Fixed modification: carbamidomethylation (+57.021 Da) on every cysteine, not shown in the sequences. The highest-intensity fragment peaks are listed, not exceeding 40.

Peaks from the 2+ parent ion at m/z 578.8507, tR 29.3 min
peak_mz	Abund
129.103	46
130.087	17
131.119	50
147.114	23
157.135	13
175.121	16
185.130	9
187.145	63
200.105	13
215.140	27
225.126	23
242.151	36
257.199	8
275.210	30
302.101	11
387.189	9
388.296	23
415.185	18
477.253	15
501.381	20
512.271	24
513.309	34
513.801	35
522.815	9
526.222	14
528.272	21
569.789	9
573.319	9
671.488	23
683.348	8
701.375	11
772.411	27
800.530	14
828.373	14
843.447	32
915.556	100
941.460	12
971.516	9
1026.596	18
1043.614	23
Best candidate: IQDEGIIIKK
Match confidence: 99%
Calculated monoisotopic mass: 1155.6863 Da; Share of listed intensity explained: 56%; Bonds covered: 8 of 9; Source protein: Unconventional myosin-Va isoform X1 (LOC113499869, A0A7E5W6V9); Taxon: Trichoplusia ni
Fragment ions: y1 at 147.114; y2 at 275.210; y3 at 388.296; y4 at 501.381; y6 at 671.488; y7 at 800.530; y8 at 915.556; y9 at 1043.614; b2 at 242.151; y1-H2O at 129.103; y1-NH3 at 130.087; y2-H2O at 257.199; y9-NH3 at 1026.596; y9-H2O^2 at 513.309; y9-NH3^2 at 513.801; b2-NH3 at 225.126; b5-NH3 at 526.222; int(DEG) at 302.101; int(DEGI) at 415.185

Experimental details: The sample under study is from Trichoplusia ni. The digestion used trypsin. MS/MS on Orbitrap Exploris 480, fragmentation by HCD.